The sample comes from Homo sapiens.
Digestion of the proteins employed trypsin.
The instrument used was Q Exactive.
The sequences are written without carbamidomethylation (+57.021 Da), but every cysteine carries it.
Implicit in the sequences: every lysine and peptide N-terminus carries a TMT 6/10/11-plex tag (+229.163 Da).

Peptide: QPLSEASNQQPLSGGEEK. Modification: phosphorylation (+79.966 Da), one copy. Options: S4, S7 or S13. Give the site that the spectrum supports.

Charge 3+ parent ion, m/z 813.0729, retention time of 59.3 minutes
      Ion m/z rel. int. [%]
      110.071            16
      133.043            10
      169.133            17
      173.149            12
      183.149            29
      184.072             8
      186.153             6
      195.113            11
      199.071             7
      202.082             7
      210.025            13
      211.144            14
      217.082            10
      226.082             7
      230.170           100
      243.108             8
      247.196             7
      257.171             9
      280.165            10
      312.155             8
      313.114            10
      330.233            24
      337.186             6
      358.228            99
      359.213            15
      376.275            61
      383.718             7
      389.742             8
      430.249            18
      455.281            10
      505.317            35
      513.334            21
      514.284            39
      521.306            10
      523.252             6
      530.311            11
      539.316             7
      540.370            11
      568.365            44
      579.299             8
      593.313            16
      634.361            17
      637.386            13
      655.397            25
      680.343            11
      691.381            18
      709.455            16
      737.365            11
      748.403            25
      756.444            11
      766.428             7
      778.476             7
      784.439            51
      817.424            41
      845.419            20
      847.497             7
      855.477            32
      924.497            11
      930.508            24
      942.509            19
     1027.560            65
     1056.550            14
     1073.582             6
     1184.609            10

The modified site is S13, giving QPLSEASNQQPLS[Phospho]GGEEK. Looking at b7 at 942.509, b8 at 1056.550 and b9 at 1184.609, the match is with S13, not with S7. Agreement with b4 at 655.397, b5 at 784.439 and b6 at 855.477 is found for S13 but not for S4.

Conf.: 99%
Ions assigned: cleaved tag (230.170), b1 (358.228), y8-H3PO4 (1027.560), y1 (376.275), b5 (784.439), b3 (568.365), y6-H3PO4 (817.424), y8-H3PO4++ (514.284), y2 (505.317), b6 (855.477), int(PL-CO) (183.149), y5 (748.403), b4 (655.397), a1 (330.233), y7-H3PO4 (930.508), b7 (942.509), y4 (691.381), y3 (634.361), int(PL) (211.144), b8 (1056.550), b4-H2O (637.386), a5 (756.444), a3 (540.370), b7-H2O (924.497), b2 (455.281), int(SE) (217.082), b9 (1184.609), int(SN-H2O) (184.072), int(NQ) (243.108), int(SN) (202.082), int(SE-H2O) (199.071), b5-H2O (766.428), y4-H2O++ (337.186)